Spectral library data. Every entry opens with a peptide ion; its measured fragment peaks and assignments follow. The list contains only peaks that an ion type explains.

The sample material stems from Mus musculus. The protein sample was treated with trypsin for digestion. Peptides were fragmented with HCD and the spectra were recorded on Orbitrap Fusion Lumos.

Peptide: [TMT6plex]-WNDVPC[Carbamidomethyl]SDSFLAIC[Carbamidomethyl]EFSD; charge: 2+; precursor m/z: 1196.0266
120.08 19 F immonium
133.04 6 C(cam) immonium
207.11 3 int. SF-CO
221.08 5 y2
230.10 3 int. PC[Carbamidomethyl]-CO
230.17 10 whole tag
235.11 6 int. SF
258.09 6 int. PC[Carbamidomethyl]
262.09 11 int. C[Carbamidomethyl]E-CO
272.07 2 int. C[Carbamidomethyl]E-H2O
274.12 5 int. IC[Carbamidomethyl]
290.08 23 int. C[Carbamidomethyl]E
312.15 3 int. DVP
345.12 4 int. PC[Carbamidomethyl]S
345.16 3 int. AIC[Carbamidomethyl]
350.13 2 y3-H2O
368.14 3 y3
403.16 4 int. IC[Carbamidomethyl]E
416.25 6 b1
437.15 12 int. C[Carbamidomethyl]EF
460.15 14 int. PC[Carbamidomethyl]SD
530.29 6 b2
547.18 6 int. PC[Carbamidomethyl]SDS
645.32 100 b3
716.39 4 a4
744.39 91 b4
841.44 2 b5
1001.47 7 b6
1088.50 4 b7
1203.53 13 b8
1272.55 12 b9-H2O
1290.56 11 b9
1291.56 11 b9 isotope
1409.63 5 a10
1410.64 6 a10 isotope
1437.63 7 b10
1550.72 5 b11
1551.72 8 b11 isotope
1621.75 3 b12
Estimated confidence: 99%

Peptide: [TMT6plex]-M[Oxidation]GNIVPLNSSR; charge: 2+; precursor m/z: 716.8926
158.09 2 y1-NH3
175.12 7 y1
230.17 12 whole tag
245.12 1 y2-NH3
262.15 2 y2
325.19 4 int. PLN
332.16 1 y3-NH3
349.18 2 y3
370.23 2 b2-CH4SO
412.22 2 int. PLNS
446.20 2 y4-NH3
463.23 2 y4
484.27 9 b3-CH4SO
548.27 2 b3
597.36 17 b4-CH4SO
633.36 2 a4
656.34 7 y6-NH3
661.35 4 b4
673.36 15 y6
684.89 100 p-CH4SO++
696.42 20 b5-CH4SO
755.41 2 y7-NH3
760.42 4 b5
772.43 6 y7
885.51 5 y8
906.56 2 b7-CH4SO
999.56 3 y9
1020.60 1 b8-CH4SO
1056.58 19 y10
Estimated confidence: 99%

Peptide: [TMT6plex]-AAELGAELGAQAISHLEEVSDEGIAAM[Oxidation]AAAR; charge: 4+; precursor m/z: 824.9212
175.12 12 y1
229.12 17 int. EV
230.17 14 whole tag
246.16 12 y2
388.23 15 y4
471.27 16 y5-CH4SO
501.29 21 b3
535.27 11 y5
542.30 36 y6-CH4SO
606.30 26 y6
613.34 72 y7-CH4SO
614.37 12 b4
671.39 38 b5
677.34 57 y7
726.42 10 y8-CH4SO
742.43 41 b6
783.45 42 y9-CH4SO
815.94 20 b15-H2O++
847.44 20 y9
871.47 100 b7
881.49 26 b16++
912.49 13 y10-CH4SO
946.01 50 b17++
984.56 22 b8
1010.53 96 b18++
1027.52 13 y11-CH4SO
1041.58 15 b9
1060.07 24 b19++
1112.61 19 b10
1114.55 21 y12-CH4SO
1161.09 23 b21++
1178.55 12 y12
1240.67 14 b11
1254.13 32 b23++
1311.71 18 b12
1424.79 26 b13
1511.82 15 b14
Estimated confidence: 99%